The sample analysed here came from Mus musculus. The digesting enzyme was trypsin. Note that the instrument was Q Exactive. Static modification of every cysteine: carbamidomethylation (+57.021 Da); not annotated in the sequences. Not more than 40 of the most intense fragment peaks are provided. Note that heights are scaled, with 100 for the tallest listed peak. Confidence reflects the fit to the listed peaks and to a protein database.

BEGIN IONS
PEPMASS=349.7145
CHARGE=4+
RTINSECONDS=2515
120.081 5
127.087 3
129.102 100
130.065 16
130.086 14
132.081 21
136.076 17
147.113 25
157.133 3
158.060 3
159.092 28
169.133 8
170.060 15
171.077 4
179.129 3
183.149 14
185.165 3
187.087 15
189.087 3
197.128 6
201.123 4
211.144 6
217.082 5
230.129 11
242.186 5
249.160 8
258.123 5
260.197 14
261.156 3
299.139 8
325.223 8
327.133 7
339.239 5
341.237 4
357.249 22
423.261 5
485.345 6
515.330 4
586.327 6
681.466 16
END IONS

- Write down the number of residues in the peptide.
  It contains 12 residues.

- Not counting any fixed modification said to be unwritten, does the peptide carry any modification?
  Modifications to report: none.

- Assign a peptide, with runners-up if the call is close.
  AWTDIKPVKPIK
Confidence in the match: secure
Lower-ranked matches: none

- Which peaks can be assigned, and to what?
  129.102 y1-H2O, 130.086 y1-NH3, 147.113 y1, 159.092 W immonium, 179.129 y3++, 230.129 a2, 242.186 y2-H2O, 258.123 b2, 260.197 y2, 325.223 internal KPV, 339.239 y3-H2O, 341.237 y6++, 357.249 y3, 485.345 y4, 681.466 y6

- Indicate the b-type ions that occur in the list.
  b2.

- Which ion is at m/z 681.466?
  Identity of m/z 681.466: y6 - the last 6 residues (PVKPIK), charge 1+.

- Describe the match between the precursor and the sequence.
  +0.2 ppm, based on a calculated m/z of 349.7144.

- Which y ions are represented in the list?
  y1, y2, y3, y4 and y6.